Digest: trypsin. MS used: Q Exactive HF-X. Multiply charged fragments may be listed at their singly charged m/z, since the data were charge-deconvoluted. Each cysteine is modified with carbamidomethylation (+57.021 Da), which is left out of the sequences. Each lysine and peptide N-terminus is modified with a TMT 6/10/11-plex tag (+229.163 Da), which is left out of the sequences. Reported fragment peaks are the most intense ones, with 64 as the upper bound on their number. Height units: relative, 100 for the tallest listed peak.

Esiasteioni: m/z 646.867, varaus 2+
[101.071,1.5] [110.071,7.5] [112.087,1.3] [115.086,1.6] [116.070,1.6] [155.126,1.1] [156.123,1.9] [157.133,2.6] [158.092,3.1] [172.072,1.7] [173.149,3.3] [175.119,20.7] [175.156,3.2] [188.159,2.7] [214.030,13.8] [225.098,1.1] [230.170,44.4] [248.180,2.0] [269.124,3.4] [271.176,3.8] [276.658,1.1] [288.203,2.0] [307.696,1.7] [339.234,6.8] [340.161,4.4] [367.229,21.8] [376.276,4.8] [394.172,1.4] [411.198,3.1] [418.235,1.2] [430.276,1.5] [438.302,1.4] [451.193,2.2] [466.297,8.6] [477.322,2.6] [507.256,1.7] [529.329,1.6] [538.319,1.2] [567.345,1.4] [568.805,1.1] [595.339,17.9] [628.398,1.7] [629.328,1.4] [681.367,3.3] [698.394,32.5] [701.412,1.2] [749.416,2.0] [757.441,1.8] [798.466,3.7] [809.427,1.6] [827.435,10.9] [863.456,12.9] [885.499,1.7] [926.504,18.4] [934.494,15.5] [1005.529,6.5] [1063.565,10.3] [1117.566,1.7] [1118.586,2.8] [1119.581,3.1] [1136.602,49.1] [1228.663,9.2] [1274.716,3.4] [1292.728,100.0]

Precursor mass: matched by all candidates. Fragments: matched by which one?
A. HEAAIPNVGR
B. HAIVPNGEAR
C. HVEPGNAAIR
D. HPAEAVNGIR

C, namely HVEPGNAAIR.

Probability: 99%
Fragment assignments: 1292.728: parent; 230.170: whole tag; 698.394: y7; 367.229: b1; 175.119: y1; 926.504: y9; 595.339: b3; 934.494: b7; 863.456: b6; 827.435: y8; 466.297: b2; 110.071: imm H; 339.234: a1; 1005.529: b8; 340.161: int PGNA; 271.176: y2-NH3; 269.124: int PGN; 681.367: y7-NH3; 158.092: y1-NH3; 411.198: int PGNAA; 749.416: b5; 288.203: y2; 809.427: y8-H2O; 430.276: y4; 438.302: a2; 567.345: a3; 112.087: imm R-NH3